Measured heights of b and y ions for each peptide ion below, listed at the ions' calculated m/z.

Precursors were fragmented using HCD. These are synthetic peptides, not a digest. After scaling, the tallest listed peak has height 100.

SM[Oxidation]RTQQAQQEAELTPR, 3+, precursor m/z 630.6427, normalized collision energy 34
175.119	14	y1
235.075	3	b2
246.615	2	b4++
272.172	33	y2
310.645	12	b5++
373.219	29	y3
374.674	21	b6++
391.176	8	b3
410.193	19	b7++
474.222	12	b8++
486.303	51	y4
492.223	7	b4
538.251	9	b9++
602.772	6	b10++
615.346	54	y5
620.282	33	b5
638.291	2	b11++
686.383	100	y6
748.341	37	b6
815.426	67	y7
819.378	45	b7
828.427	5	y14++
943.484	61	y8
947.436	29	b8
1071.543	17	y9
1075.495	4	b9
1142.580	5	y10

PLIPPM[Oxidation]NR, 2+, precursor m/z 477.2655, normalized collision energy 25
211.144	67	b2
315.655	20	y5++
324.228	26	b3
372.197	5	y6++
533.250	4	y4
630.303	100	y5
743.387	20	y6
856.471	4	y7

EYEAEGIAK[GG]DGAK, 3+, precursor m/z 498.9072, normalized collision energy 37
147.113	18	y1
218.150	6	y2
275.171	47	y3
293.113	14	b2
316.672	2	y5++
352.190	8	y6++
390.198	58	y4
408.732	7	y7++
422.156	4	b3
437.243	3	y8++
493.193	2	b4
537.283	2	y10++
632.336	42	y5
679.257	1	b6
703.373	100	y6
816.457	13	y7
873.479	29	y8
1002.521	5	y9
1073.559	2	y10

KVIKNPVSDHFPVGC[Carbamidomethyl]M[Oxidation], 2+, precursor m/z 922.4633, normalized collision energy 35
166.053	49	y1
228.171	14	b2
326.084	23	y2
341.255	31	b3
383.105	31	y3
469.350	18	b4
482.174	8	y4
559.819	10	b10++
579.227	100	y5
583.393	11	b5
633.354	13	b11++
681.880	7	b12++
726.295	17	y6
731.414	8	b13++
752.340	4	y13++
759.925	3	b14++
779.514	4	b7
839.940	3	b15++
863.354	7	y7
866.546	2	b8
978.381	1	y8
981.573	6	b9
1065.413	5	y9
1118.632	9	b10
1261.534	12	y11
1265.700	18	b11
1375.577	4	y12

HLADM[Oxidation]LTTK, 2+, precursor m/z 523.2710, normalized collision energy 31
147.113	18	y1
248.160	26	y2
251.150	100	b2
292.628	4	b5++
322.187	4	b3
349.208	15	y3
399.694	6	b7++
437.214	12	b4
462.292	4	y4
584.250	11	b5
609.328	11	y5
697.334	9	b6
724.355	9	y6
795.392	80	y7
798.381	6	b7
899.429	2	b8
908.476	38	y8

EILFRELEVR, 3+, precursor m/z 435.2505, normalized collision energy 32
175.119	18	y1
243.134	4	b2
274.187	54	y2
401.233	26	y6++
403.230	13	y3
474.767	100	y7++
516.314	8	y4
531.309	91	y8++
587.851	4	y9++
645.357	11	y5
659.388	2	b5
788.430	17	b6

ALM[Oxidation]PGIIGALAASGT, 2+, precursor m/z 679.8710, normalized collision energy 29
120.066	17	y1
177.087	27	y2
185.128	45	b2
264.119	23	y3
332.164	100	b3
335.156	19	y4
406.193	17	y5
429.217	1	b4
486.238	12	b5
519.277	12	y6
590.314	2	y7
599.322	51	b6
647.336	9	y8
712.406	21	b7
760.420	21	y9
769.428	15	b8
840.465	50	b9
953.549	21	b10
1024.586	15	b11
1027.578	18	y12
1095.623	9	b12

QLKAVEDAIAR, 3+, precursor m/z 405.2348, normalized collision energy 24
175.119	17	y1
180.124	9	y3++
215.642	3	y4++
246.156	90	y2
335.200	2	b6++
359.240	93	y3
430.277	62	y4
486.777	14	y9++
540.350	7	b5
543.319	5	y10++
545.304	100	y5
674.347	28	y6
773.415	3	y7
784.420	7	b7
844.452	10	y8
855.457	3	b8

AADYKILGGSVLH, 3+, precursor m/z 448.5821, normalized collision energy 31
143.081	42	b2
156.077	100	y1
228.134	2	y4++
258.108	13	b3
269.161	43	y2
275.137	3	b5++
341.698	2	y7++
368.229	8	y3
421.172	6	b4
455.261	6	y4
462.287	21	y9++
512.283	14	y5
543.819	15	y10++
549.267	6	b5
569.304	70	y6
601.332	17	y11++
636.851	12	y12++
662.351	19	b6
682.388	54	y7
775.435	1	b7
795.472	34	y8
923.567	4	y9

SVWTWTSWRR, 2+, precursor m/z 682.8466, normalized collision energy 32
175.119	100	y1
187.108	15	b2
373.187	15	b3
446.233	13	y6++
474.235	22	b4
496.757	14	y7++
589.796	93	y8++
705.379	29	y5
891.458	27	y6
992.506	26	y7
1178.585	18	y8
1190.574	30	b9

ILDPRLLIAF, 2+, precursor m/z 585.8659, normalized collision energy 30
166.086	72	y1
227.175	27	b2
237.123	49	y2
342.202	11	b3
350.207	2	y3
354.724	2	b6++
411.266	8	b7++
467.808	2	b8++
595.356	3	b5
708.440	10	b6
821.524	32	b7
829.529	100	y7
934.608	34	b8
944.556	18	y8
1005.646	17	b9
1057.641	6	y9

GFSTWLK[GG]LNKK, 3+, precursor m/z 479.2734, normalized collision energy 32
147.113	17	y1
205.097	21	b2
275.208	9	y2
372.740	3	y5++
389.251	12	y3
429.282	9	y6++
502.335	24	y4
522.322	38	y7++
572.846	20	y8++
616.362	100	y9++
744.473	45	y5
857.557	40	y6
1043.636	20	y7

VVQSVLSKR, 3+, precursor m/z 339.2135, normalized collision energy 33
175.119	48	y1
199.144	8	b2
252.169	11	y4++
301.703	4	y5++
303.214	14	y2
327.203	2	b3
345.219	5	y6++
390.246	89	y3
409.248	2	y7++
414.235	2	b4
503.330	96	y4
513.303	1	b5
602.398	43	y5
689.430	100	y6
817.489	10	y7